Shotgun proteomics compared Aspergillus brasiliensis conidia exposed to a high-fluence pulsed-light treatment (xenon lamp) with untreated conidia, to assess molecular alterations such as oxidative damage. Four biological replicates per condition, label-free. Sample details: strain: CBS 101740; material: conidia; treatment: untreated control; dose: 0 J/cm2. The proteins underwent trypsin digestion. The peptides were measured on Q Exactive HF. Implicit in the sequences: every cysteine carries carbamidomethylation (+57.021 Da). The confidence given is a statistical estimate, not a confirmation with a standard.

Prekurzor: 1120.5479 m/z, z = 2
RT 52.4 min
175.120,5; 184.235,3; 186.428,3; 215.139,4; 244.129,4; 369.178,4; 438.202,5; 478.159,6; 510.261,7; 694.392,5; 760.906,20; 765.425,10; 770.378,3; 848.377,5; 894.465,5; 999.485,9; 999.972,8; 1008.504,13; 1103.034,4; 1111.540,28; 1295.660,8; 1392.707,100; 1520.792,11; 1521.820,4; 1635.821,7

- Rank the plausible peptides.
  EIGSSMDKPSSINEAAITSFR (0.99)

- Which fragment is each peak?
  y13	1392.707
precursor-18^2+	1111.540
y14^2+	760.906
y9	1008.504
y14	1520.792
y7	765.425
y19^2+	999.485
y12	1295.660
y15	1635.821
y4	510.261
b8	848.377
y8	894.465
y6	694.392
y1	175.120
int(DK)	244.129
b4-18	369.178
a2	215.139